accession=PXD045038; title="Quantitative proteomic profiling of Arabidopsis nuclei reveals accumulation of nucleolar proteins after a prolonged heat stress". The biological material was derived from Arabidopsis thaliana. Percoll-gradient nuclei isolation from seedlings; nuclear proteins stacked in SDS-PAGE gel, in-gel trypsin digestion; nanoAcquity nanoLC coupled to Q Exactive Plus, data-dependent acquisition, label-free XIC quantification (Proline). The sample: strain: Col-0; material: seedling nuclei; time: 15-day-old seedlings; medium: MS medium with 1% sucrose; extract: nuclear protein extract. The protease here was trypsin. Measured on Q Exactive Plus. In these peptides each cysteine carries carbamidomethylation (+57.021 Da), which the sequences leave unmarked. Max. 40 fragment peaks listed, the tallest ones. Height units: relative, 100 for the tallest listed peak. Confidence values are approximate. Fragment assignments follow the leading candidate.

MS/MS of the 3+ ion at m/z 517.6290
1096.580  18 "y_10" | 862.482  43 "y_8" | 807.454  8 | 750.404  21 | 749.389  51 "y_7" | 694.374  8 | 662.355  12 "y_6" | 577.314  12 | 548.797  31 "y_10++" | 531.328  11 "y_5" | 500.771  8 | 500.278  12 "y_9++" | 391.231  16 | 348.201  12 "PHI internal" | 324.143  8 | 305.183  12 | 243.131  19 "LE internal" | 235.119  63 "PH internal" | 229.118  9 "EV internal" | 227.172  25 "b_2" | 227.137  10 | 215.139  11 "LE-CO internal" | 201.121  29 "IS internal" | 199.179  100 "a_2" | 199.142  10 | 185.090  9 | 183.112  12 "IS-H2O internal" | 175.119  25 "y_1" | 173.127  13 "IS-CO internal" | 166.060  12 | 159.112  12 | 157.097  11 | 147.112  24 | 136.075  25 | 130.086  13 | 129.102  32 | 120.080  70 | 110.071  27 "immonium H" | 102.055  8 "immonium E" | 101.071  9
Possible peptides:
#1 LLEVPHISMGSLVR [confident]
Mods: none
Formula: C69H119N19O19S
Monoisotopic mass: 1549.8650 Da
Mass error: +0.1 ppm
Explained intensity: 62%
Bonds covered: 8 of 13
Residues whose order the peaks leave open: E3-V4, G10-V13